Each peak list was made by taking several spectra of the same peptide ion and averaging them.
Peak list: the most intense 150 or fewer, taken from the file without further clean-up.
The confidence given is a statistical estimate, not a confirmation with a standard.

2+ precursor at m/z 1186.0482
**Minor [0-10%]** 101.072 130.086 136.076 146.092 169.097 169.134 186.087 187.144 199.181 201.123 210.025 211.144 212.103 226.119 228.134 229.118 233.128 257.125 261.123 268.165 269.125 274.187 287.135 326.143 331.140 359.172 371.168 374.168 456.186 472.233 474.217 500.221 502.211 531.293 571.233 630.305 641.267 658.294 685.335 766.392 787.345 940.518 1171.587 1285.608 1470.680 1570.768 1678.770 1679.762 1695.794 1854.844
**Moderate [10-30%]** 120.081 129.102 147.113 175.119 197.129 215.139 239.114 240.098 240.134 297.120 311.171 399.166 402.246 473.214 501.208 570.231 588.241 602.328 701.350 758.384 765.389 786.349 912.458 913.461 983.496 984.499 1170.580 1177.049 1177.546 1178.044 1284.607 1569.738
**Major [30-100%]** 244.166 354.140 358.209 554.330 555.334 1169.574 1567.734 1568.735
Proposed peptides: {"QQGGFSAQPWDWAFYAEQVR": "secure"}
Chemical formula: C110H147N29O31
Cleavages seen: 15 of 19
Source protein: Dipeptidyl carboxypeptidase (dcp, P24171)
Residues: 326-345
Species: Escherichia coli
Order not fixed by the main ion series: F5-A7
Assigned peaks:
y1: 175.119
y2: 274.187
y3: 402.246
y4: 531.293
y5: 602.328
y6: 765.389
y7: 912.458
y8: 983.496
y9: 1169.574
y10: 1284.607
y11: 1470.680
y12: 1567.734
y13: 1695.794
b2: 257.125
b4: 371.168
y13-NH3: 1678.770
b2-H2O: 239.114
b2-NH3: 240.098
b3-NH3: 297.120
b4-NH3: 354.140
b5-H2O: 500.221
b5-NH3: 501.208
b6-NH3: 588.241
b7-H2O: 658.294
b8-H2O: 786.349
a1: 101.072
precursor-H2O 2+: 1177.049
precursor-NH3 2+: 1177.546
internal QG: 186.087
internal QP: 226.119
internal QV: 228.134
internal SAQ-H2O: 269.125
internal SAQ: 287.135
internal PWD: 399.166
immonium F: 120.081
immonium Y: 136.076
b5-NH3 iso1: 502.211
y6 iso1: 766.392
b8-H2O iso1: 787.345
y7 iso1: 913.461
y8 iso1: 984.499
y9 iso1: 1170.580
y9 iso2: 1171.587
precursor-NH3 2+ iso1: 1178.044
y10 iso1: 1285.608
y12 iso1: 1568.735
y12 iso2: 1569.738
y12 iso3: 1570.768
y13-NH3 iso1: 1679.762

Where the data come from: The sample is from Escherichia coli. Precursor fragmentation: HCD.